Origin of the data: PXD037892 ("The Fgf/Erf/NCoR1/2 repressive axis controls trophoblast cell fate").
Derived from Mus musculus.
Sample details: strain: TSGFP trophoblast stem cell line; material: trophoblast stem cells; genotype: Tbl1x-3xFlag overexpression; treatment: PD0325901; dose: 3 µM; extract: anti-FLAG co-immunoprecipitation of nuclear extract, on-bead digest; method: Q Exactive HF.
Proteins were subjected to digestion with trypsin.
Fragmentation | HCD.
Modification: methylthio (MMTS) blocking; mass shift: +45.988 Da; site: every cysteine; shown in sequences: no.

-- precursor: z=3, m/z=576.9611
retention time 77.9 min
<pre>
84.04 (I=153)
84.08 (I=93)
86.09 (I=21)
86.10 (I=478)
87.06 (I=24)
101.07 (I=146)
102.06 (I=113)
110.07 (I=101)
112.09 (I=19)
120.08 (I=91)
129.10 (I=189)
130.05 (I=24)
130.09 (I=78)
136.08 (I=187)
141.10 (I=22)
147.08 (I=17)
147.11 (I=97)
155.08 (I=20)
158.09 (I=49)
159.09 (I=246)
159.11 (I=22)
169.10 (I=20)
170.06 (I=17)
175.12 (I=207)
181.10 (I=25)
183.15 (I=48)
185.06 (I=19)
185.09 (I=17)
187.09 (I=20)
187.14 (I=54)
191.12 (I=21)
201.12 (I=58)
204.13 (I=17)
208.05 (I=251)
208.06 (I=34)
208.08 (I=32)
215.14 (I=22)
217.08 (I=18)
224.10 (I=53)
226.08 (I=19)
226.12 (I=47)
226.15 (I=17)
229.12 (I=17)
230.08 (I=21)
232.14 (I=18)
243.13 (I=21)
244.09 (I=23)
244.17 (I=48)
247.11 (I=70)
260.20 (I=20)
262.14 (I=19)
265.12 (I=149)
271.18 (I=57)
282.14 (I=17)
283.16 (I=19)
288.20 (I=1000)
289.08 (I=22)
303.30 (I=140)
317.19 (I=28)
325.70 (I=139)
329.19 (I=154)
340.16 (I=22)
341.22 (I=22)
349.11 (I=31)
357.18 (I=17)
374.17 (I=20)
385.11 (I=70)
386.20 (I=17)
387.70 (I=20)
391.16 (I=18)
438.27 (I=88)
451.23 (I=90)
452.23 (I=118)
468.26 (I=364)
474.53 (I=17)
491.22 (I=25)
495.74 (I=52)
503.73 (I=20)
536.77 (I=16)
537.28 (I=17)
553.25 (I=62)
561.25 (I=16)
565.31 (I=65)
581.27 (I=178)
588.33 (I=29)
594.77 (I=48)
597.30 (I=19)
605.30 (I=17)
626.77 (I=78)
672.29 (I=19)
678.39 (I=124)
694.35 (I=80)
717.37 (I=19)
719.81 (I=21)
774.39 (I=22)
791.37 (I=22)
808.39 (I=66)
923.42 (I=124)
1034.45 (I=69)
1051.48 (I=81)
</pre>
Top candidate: KPQNPIQDNLENYR
Match probability: 99%
Mods: none | Mass error: +1.4 ppm | Matched intensity: 40% | Bond coverage: 10 of 13 | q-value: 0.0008 | Protein's organism: Mus musculus | Measured neutral mass: 1727.861 Da | Residues whose order the peaks leave open: K1-P2, Q3-N4, N12-Y13
Peak assignments: 84.04 [immonium E-18], 84.08 [immonium K-17], 86.10 [immonium L/I], 87.06 [immonium N], 101.07 [immonium Q], 102.06 [immonium E], 112.09 [immonium R-17], 136.08 [immonium Y], 158.09 [y(1)-17], 169.10 [b(3)-17^2], 175.12 [y(1)], 226.12 [b(4)-17^2], 226.15 [b(2)], 283.16 [b(5)^2], 340.16 [int. PQN], 357.18 [int. IQD], 451.23 [b(4)-17], 452.23 [y(3)], 468.26 [b(4)], 565.31 [b(5)], 581.27 [y(4)], 678.39 [b(6)], 694.35 [y(5)], 791.37 [y(6)-17], 808.39 [y(6)], 923.42 [y(7)], 1034.45 [y(8)-17], 1051.48 [y(8)]
Probable second peptide in the scan: EYWM[Oxidation]DSEGEMKPGR [z=3] - 232.14 [y(2)], 329.19 [y(3)], 588.33 [y(5)], 717.37 [y(6)], 774.39 [y(7)]